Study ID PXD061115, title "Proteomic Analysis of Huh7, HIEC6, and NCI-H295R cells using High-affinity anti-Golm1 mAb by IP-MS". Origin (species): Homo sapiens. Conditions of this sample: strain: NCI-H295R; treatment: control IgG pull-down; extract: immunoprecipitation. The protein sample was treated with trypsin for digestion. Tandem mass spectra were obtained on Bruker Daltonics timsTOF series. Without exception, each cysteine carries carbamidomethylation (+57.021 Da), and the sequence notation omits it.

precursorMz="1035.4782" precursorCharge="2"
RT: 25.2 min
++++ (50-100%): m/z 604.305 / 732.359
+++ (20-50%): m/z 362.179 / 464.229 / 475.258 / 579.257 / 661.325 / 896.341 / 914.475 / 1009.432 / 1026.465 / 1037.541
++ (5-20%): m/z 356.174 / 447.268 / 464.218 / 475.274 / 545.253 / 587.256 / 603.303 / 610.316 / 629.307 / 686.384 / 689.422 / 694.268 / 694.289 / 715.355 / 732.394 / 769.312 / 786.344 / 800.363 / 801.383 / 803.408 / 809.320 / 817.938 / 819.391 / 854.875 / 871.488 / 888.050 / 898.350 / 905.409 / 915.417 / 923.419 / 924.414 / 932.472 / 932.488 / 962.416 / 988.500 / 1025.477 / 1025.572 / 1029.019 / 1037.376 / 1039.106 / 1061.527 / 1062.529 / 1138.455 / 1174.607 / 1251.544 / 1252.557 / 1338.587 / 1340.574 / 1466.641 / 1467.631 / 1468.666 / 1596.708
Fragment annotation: {"y_4": 464.23, "y_5 +D": 579.26, "y_6 +D": 694.29, "y_7 +D": 809.32, "y_8 +S": 896.34, "y_9 +L": 1009.43, "y_10 +E": 1138.46, "y_11 +L": 1251.54, "y_12 +S": 1338.59, "y_14 +GA": 1466.64, "y_16²⁺ +LE": 854.88, "y_17²⁺ +H": 923.42, "b_3 +[Gln->pyro-Glu]-QLH": 362.18, "b_4 +L": 475.27, "b_5 +E": 604.31, "b_6 +G": 661.33, "b_7 +A": 732.36, "b_8 +S": 819.39, "b_9 +L": 932.49, "b_10 +E": 1061.53, "b_11 +L": 1174.61, "b_18²⁺": 962.42, "b_8-H2O": 801.38, "b_9-H2O": 914.48, "a_4": 447.27, "prec-H2O²⁺": 1026.47, "b_10 13C": 1062.53, "y_11 13C": 1252.56}
Best match: [Gln->pyro-Glu]-QLHLEGASLELSDDDTESK
Conf.: firm
Mods: cyclisation to pyroglutamate on the N-terminus; Molecular formula: C86H136N22O37; Precursor mass error: -0.9 ppm; Bonds covered: 15 of 18; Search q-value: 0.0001; Source protein: Myosin-10 (MYH10, P35580); Neutral mass: 2068.942 Da; Order not fixed by the main ion series: Q1-L2, T16-S18